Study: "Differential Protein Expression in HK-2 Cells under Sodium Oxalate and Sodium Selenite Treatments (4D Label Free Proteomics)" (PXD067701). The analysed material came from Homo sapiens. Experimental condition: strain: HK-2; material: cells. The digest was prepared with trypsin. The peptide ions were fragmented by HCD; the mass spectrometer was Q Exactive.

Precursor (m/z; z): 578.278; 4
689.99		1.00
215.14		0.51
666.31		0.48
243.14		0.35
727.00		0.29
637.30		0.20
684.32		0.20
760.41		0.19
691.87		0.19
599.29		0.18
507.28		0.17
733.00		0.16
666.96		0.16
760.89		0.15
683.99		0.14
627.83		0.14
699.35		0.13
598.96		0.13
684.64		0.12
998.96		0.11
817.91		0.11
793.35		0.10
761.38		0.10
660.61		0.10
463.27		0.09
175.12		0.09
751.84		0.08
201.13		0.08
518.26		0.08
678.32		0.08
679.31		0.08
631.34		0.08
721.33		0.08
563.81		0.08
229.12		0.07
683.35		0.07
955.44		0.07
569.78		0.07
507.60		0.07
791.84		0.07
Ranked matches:
- LEASDC[+57.0215]DHQQNSPTLERPGR - very strong, 99%
Molecular formula: C92H148N32O36S
Calculated mass: 2309.0455 Da
Explained intensity: 58%
Backbone bonds with an ion: 11 of 19
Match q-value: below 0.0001
Taxon: Homo sapiens
Order not shown by the fragments: D5-C6, N11-S12, P13-G19
Identified fragments:
m/z 175.12: y_1 +R
m/z 463.27: y_8++
m/z 563.81: y_10++ +NS
m/z 627.83: y_11++ +Q
m/z 691.87: y_12++ +Q
m/z 760.41: y_13++ +H
m/z 817.91: y_14++ +D
m/z 955.44: y_16++ +DC[+57.0215]
m/z 637.30: y_16+++
m/z 998.96: y_17++ +S
m/z 666.31: y_17+++
m/z 689.99: y_18+++ +A
m/z 733.00: y_19+++ +E
m/z 243.14: b_2 +LE
m/z 683.35: y_12-NH3++
m/z 215.14: a_2